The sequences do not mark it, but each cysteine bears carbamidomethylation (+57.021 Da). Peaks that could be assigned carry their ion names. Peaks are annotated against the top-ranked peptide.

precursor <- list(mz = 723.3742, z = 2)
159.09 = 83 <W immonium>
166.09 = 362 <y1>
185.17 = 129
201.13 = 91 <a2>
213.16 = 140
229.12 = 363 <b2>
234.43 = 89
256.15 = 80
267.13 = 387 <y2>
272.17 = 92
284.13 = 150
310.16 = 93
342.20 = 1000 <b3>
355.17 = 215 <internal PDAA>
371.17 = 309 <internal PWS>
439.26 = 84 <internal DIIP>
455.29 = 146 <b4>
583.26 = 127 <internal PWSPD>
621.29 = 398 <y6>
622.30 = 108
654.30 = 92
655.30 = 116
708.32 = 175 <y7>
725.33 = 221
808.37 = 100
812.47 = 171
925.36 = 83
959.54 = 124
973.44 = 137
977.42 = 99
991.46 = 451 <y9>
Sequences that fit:
- IDIIPWSPDAATF (prob. 0.99)
Mods: none
Share of listed intensity explained: 67%
Bond coverage: 7 of 12
Protein match: Transcription termination/antitermination protein NusA (nusA, A0A1I3YTY1)
Species: Methylocapsa palsarum
Precursor neutral mass: 1444.734 Da
Specificity: one end was not made by the enzyme
Order taken from the database: I1-D2, P5-W6, P8-A11

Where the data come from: The study's record names Methylocystis rosea SV97 and Methylocapsa palsarum. Experimental condition: strain: MG08; material: cells from filter culture. Digestion protease: trypsin. The mass spectrometer used was Orbitrap Exploris 480, with HCD as the fragmentation method.